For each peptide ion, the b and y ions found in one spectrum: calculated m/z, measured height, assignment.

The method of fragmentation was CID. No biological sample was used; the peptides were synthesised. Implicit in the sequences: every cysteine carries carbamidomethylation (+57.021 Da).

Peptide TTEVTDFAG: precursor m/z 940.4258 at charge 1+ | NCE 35
332.145 1.00 = b3; 431.214 4.00 = b4; 510.219 7.00 = y5
532.261 6.00 = b5; 609.288 3.00 = y6; 647.288 15.00 = b6
738.330 4.00 = y7; 794.357 54.00 = b7; 865.394 100.00 = b8

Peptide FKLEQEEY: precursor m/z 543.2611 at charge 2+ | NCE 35
182.081 34.01 = y1; 259.652 2.00 = b4++; 276.171 23.00 = b2
311.124 4.00 = y2; 388.203 5.00 = b6++; 389.255 5.00 = b3
440.166 7.00 = y3; 452.724 23.00 = b7++; 518.297 20.00 = b4
568.225 14.00 = y4; 646.356 17.00 = b5; 697.268 3.00 = y5
775.398 21.00 = b6; 810.352 29.00 = y6; 904.441 100.00 = b7
938.447 1.00 = y7

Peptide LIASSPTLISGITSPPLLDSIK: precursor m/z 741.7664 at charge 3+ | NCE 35
227.175 4.00 = b2; 298.213 2.00 = b3; 347.229 2.00 = y3
385.245 1.00 = b4; 393.242 1.00 = y7++; 441.768 25.00 = y8++
462.256 4.00 = y4; 472.277 3.00 = b5; 485.284 7.00 = y9++
535.808 12.00 = y10++; 569.329 4.00 = b6; 575.340 4.00 = y5
592.350 5.00 = y11++; 620.861 6.00 = y12++; 664.377 11.00 = y13++
670.377 6.00 = b7; 688.424 10.00 = y6; 720.919 10.00 = y14++
783.461 7.00 = b8; 785.477 7.00 = y7; 827.985 3.00 = y16++
876.511 17.00 = y17++; 882.529 75.00 = y8; 896.545 5.00 = b9
920.027 16.00 = y18++; 963.543 11.00 = y19++; 969.562 27.00 = y9
983.577 3.00 = b10; 999.062 100.00 = y20++; 1040.599 10.00 = b11
1055.604 5.00 = y21++; 1070.609 27.00 = y10; 1153.683 6.00 = b12
1183.693 2.00 = y11; 1240.715 3.00 = y12; 1254.730 2.00 = b13
1341.762 3.00 = b14

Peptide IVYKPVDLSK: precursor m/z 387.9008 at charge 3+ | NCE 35
213.160 15.00 = b2; 347.229 2.00 = y3; 350.723 1.00 = b6++
462.256 2.00 = y4; 475.271 100.00 = y8++; 524.805 18.01 = y9++
658.377 12.00 = y6

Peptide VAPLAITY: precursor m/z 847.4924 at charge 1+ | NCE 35
283.129 1.00 = y2; 381.250 4.00 = b4; 452.287 29.00 = b5
467.250 2.00 = y4; 565.371 96.00 = b6; 666.419 47.00 = b7
677.387 100.00 = y6

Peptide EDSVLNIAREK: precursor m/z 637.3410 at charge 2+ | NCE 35
245.077 3.39 = b2; 276.155 3.39 = y2; 332.109 5.08 = b3
422.256 10.17 = y7++; 431.177 5.08 = b4; 432.257 13.56 = y3
471.790 5.08 = y8++; 499.767 3.39 = b9++; 503.294 42.38 = y4
515.306 100.00 = y9++; 544.261 3.39 = b5; 572.820 20.34 = y10++
616.378 25.42 = y5; 658.304 3.39 = b6; 730.421 66.11 = y6
771.388 3.39 = b7; 843.505 57.62 = y7; 942.573 5.08 = y8
998.527 10.17 = b9; 1029.605 3.39 = y9; 1127.569 13.56 = b10

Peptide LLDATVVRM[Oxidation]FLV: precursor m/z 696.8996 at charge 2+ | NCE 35
231.170 3.00 = y2; 342.202 3.00 = b3; 508.284 7.00 = b9++
514.287 2.00 = b5; 525.274 5.00 = y4; 526.302 2.00 = y9++
581.818 39.99 = b10++; 583.816 4.00 = y10++; 613.356 5.00 = b6
638.360 100.00 = b11++; 640.358 2.00 = y11++; 681.375 11.00 = y5
712.424 2.00 = b7; 780.444 11.00 = y6; 868.525 5.00 = b8
879.512 4.00 = y7; 980.560 3.00 = y8; 1015.560 5.00 = b9
1051.597 1.00 = y9; 1162.629 17.00 = b10; 1166.624 3.00 = y10
1275.713 1.00 = b11